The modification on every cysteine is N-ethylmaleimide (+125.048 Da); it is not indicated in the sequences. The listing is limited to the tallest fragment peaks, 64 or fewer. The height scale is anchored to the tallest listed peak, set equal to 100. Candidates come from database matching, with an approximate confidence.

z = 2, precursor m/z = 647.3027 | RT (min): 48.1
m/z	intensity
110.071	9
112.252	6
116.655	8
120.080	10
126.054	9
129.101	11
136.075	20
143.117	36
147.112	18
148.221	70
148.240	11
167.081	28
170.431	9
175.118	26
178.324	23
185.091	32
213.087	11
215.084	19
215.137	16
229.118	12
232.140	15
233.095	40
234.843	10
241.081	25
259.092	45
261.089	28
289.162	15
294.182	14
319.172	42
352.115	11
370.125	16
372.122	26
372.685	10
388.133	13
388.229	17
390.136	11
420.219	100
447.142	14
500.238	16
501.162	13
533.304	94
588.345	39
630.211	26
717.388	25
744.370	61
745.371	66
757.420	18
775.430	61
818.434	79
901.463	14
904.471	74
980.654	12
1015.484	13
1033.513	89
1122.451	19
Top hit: EMEEELLTSGR
Probability correct: 99%
Mods: none | Elemental formula: C52H88N14O22S | Monoisotopic mass: 1292.5918 Da | Backbone bonds with an ion: 8 of 10 | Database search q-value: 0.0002 | Precursor neutral mass: 1292.591 Da | Order not shown by the fragments: E1-M2, E5-L6
Annotation: [(175.12, "y1"), (215.14, "int. LT"), (232.14, "y2"), (233.10, "a2"), (241.08, "int. EE-H2O"), (259.09, "int. EE"), (261.09, "b2"), (319.17, "y3"), (370.13, "int. EEE-H2O"), (372.12, "b3-H2O"), (388.13, "int. EEE"), (390.14, "b3"), (420.22, "y4"), (501.16, "b4-H2O"), (533.30, "y5"), (630.21, "b5-H2O"), (757.42, "y7-H2O"), (775.43, "y7"), (904.47, "y8"), (1033.51, "y9")]

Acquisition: Organisms in this study: Yarrowia lipolytica and Rhodotorula toruloides. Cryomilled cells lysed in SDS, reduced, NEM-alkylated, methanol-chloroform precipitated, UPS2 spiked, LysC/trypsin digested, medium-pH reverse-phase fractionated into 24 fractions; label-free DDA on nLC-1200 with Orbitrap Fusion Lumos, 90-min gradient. Experimental condition: strain: IFO0880; material: cells; method: label-free data-dependent acquisition, Orbitrap Fusion Lumos. Proteins were proteolysed with trypsin. Acquired with HCD fragmentation.